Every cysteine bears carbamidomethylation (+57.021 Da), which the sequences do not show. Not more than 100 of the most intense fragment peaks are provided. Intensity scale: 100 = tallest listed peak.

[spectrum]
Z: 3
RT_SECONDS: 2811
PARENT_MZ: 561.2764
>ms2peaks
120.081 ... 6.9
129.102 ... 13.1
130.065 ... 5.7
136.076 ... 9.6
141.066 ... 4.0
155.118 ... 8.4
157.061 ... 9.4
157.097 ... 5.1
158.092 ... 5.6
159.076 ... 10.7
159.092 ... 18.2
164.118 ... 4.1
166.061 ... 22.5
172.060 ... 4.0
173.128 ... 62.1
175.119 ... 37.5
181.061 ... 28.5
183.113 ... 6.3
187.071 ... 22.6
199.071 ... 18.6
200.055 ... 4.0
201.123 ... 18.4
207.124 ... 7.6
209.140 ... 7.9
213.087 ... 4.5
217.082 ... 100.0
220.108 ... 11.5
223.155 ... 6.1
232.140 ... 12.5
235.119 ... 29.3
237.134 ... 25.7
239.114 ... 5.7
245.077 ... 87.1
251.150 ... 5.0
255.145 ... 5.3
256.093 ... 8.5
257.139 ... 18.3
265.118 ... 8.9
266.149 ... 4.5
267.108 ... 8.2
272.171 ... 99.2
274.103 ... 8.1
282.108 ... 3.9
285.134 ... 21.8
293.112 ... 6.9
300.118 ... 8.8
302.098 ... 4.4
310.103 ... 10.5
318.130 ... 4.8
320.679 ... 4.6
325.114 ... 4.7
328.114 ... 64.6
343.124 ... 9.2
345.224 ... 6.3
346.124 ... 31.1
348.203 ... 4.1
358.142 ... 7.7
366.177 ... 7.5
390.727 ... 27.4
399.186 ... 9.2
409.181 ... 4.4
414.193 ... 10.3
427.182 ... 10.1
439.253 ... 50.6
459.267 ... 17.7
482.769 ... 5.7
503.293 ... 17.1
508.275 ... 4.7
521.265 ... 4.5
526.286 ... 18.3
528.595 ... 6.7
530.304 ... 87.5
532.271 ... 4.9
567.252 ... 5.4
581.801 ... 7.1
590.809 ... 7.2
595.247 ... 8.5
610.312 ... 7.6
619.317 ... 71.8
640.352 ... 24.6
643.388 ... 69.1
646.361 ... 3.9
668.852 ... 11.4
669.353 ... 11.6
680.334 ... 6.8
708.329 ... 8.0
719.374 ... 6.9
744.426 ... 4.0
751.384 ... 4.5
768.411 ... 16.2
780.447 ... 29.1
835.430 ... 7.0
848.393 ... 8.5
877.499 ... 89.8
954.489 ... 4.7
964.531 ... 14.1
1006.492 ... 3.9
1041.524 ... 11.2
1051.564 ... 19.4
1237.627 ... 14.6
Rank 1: DETVGESSPHIANIGR - 0.99
Molecular formula: C69H112N22O27; Precursor error: +0.4 ppm; Share of listed intensity explained: 66%; Cleavages seen: 14 of 15; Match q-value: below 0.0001; Taxon: Dicentrarchus labrax; Precursor neutral mass: 1680.807 Da; Residues whose order the peaks leave open: D1-E2
Peak labels: 129.102 (internal-VG-CO) | 157.097 (internal-VG) | 158.092 (y1-NH3) | 159.076 (internal-GE-CO) | 173.128 (internal-TV-CO) | 175.119 (y1) | 183.113 (internal-TV-H2O) | 187.071 (internal-GE) | 201.123 (internal-TV) | 207.124 (internal-PH-CO) | 217.082 (a2) | 223.155 (internal-HI-CO) | 232.140 (y2) | 235.119 (internal-PH) | 245.077 (b2) | 251.150 (internal-HI) | 256.093 (internal-GES-H2O) | 257.139 (y5-NH3 2+) | 274.103 (internal-GES) | 318.130 (a3) | 328.114 (b3-H2O) | 345.224 (y3) | 346.124 (b3) | 348.203 (internal-PHI) | 390.727 (y7 2+) | 409.181 (internal-SSPH) | 427.182 (b4-H2O) | 439.253 (y8 2+) | 459.267 (y4) | 482.769 (y9 2+) | 526.286 (y10 2+) | 530.304 (y5) | 581.801 (y11-H2O 2+) | 590.809 (y11 2+) | 610.312 (y12-H2O 2+) | 619.317 (y12 2+) | 643.388 (y6) | 668.852 (y13 2+) | 669.353 (y13 2+ isotope) | 719.374 (y14 2+) | 780.447 (y7) | 877.499 (y8) | 964.531 (y9) | 1051.564 (y10) | 1237.627 (y12)

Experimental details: Biological source: Dicentrarchus labrax. Sample conditions: material: liver; time: 85 days of feeding. The peptides come from proteins digested with trypsin. MS instrument: Q Exactive.